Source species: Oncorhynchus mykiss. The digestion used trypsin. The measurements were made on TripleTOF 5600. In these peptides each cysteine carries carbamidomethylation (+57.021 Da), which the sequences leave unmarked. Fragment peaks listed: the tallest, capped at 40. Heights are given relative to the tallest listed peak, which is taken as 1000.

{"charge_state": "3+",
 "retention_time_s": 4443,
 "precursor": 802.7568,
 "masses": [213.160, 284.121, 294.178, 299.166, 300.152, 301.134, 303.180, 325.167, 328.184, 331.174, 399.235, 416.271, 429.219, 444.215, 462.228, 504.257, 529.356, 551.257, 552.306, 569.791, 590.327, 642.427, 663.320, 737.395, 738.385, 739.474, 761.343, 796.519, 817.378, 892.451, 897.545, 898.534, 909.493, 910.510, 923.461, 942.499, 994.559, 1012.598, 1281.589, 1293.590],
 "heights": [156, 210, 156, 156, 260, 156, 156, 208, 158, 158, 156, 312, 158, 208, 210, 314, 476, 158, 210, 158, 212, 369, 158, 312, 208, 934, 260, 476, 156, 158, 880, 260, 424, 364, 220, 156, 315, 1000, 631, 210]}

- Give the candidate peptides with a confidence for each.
  KGGFTVFWADDGLDTGPILLQR (confidence 99%)

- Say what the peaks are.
  y2 +QR (303.180); y4 +LL (529.356); y5 +I (642.427); y6 +P (739.474); y7 +G (796.519); y8 +T (897.545); y9 +D (1012.598); b6 (590.327); b7 +F (737.395); b8 +W (923.461); b12 (1281.589); y3-NH3 (399.235); y9-H2O (994.559); internal VFWA (504.257)